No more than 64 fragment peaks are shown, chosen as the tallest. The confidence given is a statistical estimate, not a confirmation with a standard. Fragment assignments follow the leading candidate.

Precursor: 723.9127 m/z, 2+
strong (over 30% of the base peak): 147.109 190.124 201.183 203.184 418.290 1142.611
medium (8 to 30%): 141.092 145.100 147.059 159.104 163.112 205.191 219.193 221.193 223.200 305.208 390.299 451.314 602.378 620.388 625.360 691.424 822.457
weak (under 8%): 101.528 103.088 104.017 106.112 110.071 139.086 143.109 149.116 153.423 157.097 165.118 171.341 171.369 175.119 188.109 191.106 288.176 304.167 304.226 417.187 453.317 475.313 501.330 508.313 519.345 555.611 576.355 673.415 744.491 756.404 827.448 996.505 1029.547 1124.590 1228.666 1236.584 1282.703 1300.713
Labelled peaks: 418.29 b1, 451.31 y1, 305.21 intact tag, 691.42 b4, 625.36 y2, 390.30 a1, 602.38 b3-H2O, 822.46 b5, 620.39 b3, 519.35 b2, 1029.55 y6, 756.40 y3, 501.33 b2-H2O, 673.42 b4-H2O, 827.45 y4, 996.51 b6
Match: [iTRAQ8plex]-LTTAMC[Propionamide]K[iTRAQ8plex] (confidence 0.90)
Modified residues: an iTRAQ 8-plex tag on the N-terminus, propionamide on C6 and an iTRAQ 8-plex tag on K7 | Intensity explained: 25% | Cleavages seen: 6 of 6 | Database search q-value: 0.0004 | Observed mass: 1445.811 Da | Order not shown by the fragments: none

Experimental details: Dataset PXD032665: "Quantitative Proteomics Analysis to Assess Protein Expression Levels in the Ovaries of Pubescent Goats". Sampled organism(s): Capra hircus. Sample details: strain: Anhui white goat; material: ovary; itraq mix: prepubertal and pubertal ovaries. Digestion protease: trypsin. MS/MS acquired on Q Exactive HF.